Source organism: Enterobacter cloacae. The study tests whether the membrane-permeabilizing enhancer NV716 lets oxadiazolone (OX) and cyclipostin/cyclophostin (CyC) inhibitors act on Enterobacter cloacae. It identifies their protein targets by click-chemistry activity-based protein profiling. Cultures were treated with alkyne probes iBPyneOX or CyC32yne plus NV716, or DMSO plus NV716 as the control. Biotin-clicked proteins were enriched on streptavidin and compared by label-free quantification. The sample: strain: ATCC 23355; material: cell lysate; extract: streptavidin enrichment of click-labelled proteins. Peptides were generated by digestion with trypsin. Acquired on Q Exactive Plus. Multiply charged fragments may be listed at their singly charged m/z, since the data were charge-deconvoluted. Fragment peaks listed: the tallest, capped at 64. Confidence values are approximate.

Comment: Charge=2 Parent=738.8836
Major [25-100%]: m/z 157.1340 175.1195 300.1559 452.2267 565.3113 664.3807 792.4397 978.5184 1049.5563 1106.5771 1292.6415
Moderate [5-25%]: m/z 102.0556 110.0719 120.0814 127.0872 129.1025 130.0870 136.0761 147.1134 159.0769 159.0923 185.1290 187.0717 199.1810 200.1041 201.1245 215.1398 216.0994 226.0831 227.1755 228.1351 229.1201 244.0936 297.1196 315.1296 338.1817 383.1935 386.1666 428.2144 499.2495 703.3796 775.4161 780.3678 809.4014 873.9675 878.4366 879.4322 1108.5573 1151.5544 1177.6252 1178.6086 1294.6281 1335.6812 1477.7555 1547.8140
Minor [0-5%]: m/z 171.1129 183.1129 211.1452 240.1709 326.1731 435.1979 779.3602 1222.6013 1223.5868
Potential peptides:
1. ALDAGAWQVINYR (99%)
PTMs: none
Chemical formula: C67H101N19O19
Calculated monoisotopic mass: 1475.7521 Da
Share of listed intensity explained: 71%
Order not fixed by the main ion series: A1-L2
Fragment annotation: 175.12 = y1, 338.18 = y2, 452.23 = y3, 565.31 = y4, 664.38 = y5, 792.44 = y6, 978.52 = y7, 1049.56 = y8, 1106.58 = y9, 1177.63 = y10, 1292.64 = y11, 185.13 = b2, 300.16 = b3, 428.21 = b5, 499.25 = b6, 435.20 = y3-NH3, 775.42 = y6-NH3, 157.13 = a2, 159.08 = DA-CO internal, 187.07 = DA internal, 200.10 = AGA internal, 201.12 = LD-CO internal, 228.14 = QV internal, 229.12 = LD internal, 244.09 = DAG internal, 315.13 = DAGA internal, 136.08 = immonium Y, 159.09 = immonium W